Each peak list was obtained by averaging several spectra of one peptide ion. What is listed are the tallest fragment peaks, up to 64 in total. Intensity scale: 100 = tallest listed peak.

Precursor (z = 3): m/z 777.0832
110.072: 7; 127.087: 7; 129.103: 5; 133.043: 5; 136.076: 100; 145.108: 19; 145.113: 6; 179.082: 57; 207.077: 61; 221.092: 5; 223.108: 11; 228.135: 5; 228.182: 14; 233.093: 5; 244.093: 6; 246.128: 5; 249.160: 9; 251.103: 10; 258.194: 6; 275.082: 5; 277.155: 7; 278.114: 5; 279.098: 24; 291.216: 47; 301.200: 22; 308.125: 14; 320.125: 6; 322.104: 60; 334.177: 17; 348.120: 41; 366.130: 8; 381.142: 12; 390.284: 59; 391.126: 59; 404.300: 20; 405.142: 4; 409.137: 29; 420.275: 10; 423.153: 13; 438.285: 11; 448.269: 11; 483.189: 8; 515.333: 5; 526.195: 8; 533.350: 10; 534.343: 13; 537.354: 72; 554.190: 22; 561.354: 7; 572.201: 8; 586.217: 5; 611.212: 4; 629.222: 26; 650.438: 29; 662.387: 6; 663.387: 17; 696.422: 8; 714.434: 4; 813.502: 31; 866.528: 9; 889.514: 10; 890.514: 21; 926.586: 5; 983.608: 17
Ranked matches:
#1 [iTRAQ4plex]-IYLENLYNC[Carbamidomethyl]ILNEEIK[iTRAQ4plex] (0.99)
Theoretical neutral mass: 2328.2279 Da
Matched intensity: 23%
Bond coverage: 8 of 15
Residues whose order the peaks leave open: Y2-L3, N5-L6, Y7-I10, L11-N12
Peak identities:
- 133.04: immonium C(cam)
- 136.08: immonium Y
- 145.11: intact tag
- 258.19: b1
- 291.22: y1
- 404.30: y2
- 515.33: y3-H2O
- 534.34: b3
- 662.39: y4
- 663.39: b4
- 889.51: y6
- 890.51: b6

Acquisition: Sample species: Plasmodium falciparum. MS/MS fragmentation: HCD.